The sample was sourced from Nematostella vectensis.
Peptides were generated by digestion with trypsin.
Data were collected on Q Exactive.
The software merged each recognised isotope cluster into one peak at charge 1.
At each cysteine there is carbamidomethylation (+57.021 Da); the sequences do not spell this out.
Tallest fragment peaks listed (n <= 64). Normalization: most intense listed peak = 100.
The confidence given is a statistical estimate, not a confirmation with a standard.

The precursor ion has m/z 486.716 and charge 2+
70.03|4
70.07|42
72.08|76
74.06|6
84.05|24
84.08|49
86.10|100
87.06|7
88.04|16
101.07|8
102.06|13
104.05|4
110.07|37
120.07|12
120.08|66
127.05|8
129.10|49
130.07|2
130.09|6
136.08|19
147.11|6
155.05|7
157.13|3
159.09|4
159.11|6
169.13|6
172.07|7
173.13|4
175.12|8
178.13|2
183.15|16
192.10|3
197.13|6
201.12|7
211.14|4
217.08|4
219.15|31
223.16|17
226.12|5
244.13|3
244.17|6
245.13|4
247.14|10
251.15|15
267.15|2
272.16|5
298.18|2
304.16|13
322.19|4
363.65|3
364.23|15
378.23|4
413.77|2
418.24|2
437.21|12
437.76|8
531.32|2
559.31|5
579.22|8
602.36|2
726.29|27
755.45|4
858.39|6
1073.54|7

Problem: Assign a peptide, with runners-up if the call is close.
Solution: VFFCDER [85%]

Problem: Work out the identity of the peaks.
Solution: 175.12 (y1); 304.16 (y2); 579.22 (y4); 726.29 (y5); 363.65 (y5^2); 247.14 (b2); 219.15 (a2); 72.08 (imm V); 84.05 (imm E-H2O); 88.04 (imm D); 102.06 (imm E); 120.08 (imm F)

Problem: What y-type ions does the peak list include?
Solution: y1, y2, y4 and y5.

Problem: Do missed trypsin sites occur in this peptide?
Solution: Zero missed sites.

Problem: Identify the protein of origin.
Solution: 6-phosphogluconolactonase (NEMVEDRAFT_v1g160554, A7RMK1), residues 68 to 74.